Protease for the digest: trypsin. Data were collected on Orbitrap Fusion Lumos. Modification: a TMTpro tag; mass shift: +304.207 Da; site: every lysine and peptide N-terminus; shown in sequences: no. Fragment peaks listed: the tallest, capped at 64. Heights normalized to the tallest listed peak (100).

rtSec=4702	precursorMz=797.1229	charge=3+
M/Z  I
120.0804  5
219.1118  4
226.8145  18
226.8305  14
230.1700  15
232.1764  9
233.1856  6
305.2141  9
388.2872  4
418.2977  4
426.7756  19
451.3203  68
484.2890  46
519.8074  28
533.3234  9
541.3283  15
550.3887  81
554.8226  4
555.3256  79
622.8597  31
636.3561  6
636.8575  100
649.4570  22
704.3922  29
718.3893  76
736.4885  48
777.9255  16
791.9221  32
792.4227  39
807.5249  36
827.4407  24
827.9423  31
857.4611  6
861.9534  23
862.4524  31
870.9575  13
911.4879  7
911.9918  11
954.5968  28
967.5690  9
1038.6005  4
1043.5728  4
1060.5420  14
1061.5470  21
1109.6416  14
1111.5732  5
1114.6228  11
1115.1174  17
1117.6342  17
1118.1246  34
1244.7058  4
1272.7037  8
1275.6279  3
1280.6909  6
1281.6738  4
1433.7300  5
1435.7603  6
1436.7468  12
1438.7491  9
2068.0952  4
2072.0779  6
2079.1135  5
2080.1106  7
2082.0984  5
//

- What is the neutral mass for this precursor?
  Neutral mass: 2388.347 Da; formula: (m/z − 1.00728) × 3.

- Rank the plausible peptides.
  1) KDDAAYYFASVVK | 99%

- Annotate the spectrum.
  b6++	636.8575
y2+	550.3887
b5++	555.3256
b7++	718.3893
y1+	451.3203
y4+	736.4885
b3++	484.2890
b8++ iso1	792.4227
y5+	807.5249
b8++	791.9221
b10-NH3++	862.4524
b9++ iso1	827.9423
y6+	954.5968
b4++	519.8074
b9++	827.4407
b10-H2O++	861.9534
y3+	649.4570
b2++	426.7756
b5+	1109.6416
b10++	870.9575
b11-H2O++ iso1	911.9918
tag ion	305.2141
b3+	967.5690
b6+	1272.7037
b11-H2O++	911.4879
b7+	1435.7603
imm. F	120.0804
int(FA)	219.1118
a6+	1244.7058
b4+	1038.6005

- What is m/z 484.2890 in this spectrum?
  m/z 484.2890 is b3++: the first 3 residues (KDD), charge 2+.